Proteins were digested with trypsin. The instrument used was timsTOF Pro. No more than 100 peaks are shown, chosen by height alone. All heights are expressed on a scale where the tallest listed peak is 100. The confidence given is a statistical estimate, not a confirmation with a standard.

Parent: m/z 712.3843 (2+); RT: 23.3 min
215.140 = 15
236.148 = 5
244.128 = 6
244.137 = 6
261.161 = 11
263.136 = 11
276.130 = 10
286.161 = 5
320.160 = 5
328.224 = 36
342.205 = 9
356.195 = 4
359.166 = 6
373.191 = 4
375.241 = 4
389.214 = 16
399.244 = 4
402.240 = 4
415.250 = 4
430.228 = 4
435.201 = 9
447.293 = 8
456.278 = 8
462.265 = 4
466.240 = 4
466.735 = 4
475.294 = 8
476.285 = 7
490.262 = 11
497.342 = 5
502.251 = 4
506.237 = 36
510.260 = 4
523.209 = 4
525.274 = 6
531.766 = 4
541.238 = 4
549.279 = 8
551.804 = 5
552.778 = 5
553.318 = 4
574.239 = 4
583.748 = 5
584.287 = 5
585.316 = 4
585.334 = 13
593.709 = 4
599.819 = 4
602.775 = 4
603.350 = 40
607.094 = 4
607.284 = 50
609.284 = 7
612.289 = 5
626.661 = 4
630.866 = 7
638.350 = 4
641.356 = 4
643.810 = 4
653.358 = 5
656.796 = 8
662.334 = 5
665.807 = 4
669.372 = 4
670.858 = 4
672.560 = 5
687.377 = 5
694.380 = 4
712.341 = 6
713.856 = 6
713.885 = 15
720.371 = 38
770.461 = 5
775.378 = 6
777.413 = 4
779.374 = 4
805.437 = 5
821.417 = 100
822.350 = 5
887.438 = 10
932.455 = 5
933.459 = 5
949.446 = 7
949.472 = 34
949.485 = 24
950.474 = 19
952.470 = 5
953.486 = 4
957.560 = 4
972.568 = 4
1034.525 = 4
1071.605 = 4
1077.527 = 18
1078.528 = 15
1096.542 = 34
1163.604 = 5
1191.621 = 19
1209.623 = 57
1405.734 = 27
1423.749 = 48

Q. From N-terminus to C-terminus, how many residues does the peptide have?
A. Residue count: 12.

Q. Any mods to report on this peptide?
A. None to report.

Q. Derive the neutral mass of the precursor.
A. It is 1422.754 Da, since (m/z − 1.00728) × 2 gives that value.

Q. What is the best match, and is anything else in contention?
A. TILFQTLTAMER 0.99

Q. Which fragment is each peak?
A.
821.417  y7
1209.623  y10
607.284  y5
603.350  b5
720.371  y6
506.237  y4
328.224  b3
949.472  y8
1096.542  y9
1191.621  y10-H2O
950.474  y8 iso1
215.140  b2
585.334  b5-H2O
261.161  int(LF)
490.262  int(LFQT)
435.201  y3
475.294  b4
447.293  a4
653.358  y11-NH3 2+
687.377  b6-NH3
933.459  y8-NH3 iso1
932.455  y8-NH3
466.240  y8-H2O 2+
466.735  y8-NH3 2+

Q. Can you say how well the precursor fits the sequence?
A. Since the calculated m/z is 712.3843, the error works out to 0.0 ppm.